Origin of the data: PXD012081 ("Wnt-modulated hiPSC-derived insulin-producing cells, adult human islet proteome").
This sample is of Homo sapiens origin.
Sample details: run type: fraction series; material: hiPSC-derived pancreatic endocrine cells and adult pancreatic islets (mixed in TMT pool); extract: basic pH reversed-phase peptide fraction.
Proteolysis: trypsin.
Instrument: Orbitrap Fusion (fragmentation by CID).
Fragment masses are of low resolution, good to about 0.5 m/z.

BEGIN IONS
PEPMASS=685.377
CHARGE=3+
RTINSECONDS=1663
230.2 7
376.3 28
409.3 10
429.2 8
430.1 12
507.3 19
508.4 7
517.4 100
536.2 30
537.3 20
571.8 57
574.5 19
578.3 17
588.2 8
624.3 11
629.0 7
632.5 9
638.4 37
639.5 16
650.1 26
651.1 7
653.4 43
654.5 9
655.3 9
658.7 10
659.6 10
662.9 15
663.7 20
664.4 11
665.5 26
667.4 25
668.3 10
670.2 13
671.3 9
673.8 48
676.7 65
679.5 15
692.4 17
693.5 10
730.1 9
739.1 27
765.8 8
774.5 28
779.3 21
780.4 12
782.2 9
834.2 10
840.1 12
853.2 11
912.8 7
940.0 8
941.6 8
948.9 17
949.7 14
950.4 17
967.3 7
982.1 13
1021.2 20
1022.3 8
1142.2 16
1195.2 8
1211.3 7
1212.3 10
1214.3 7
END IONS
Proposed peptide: [TMT6plex]-K[TMT6plex]TETDNQSNAMK[TMT6plex] - almost certain, 99%
Intensity explained: 32%
Bond coverage: 8 of 11
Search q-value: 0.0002
Neutral mass: 2053.109 Da
Peak identities: 517.4 = b5^2+, 638.4 = b7^2+, 376.3 = y1, 774.5 = b10^2+, 739.1 = b9^2+, 779.3 = y5, 574.5 = b6^2+, 507.3 = y2, 578.3 = y3, 692.4 = y4, 679.5 = precursor-H2O^3+, 840.1 = b11^2+, 780.4 = y5 isotope, 409.3 = b3^2+, 508.4 = y2 isotope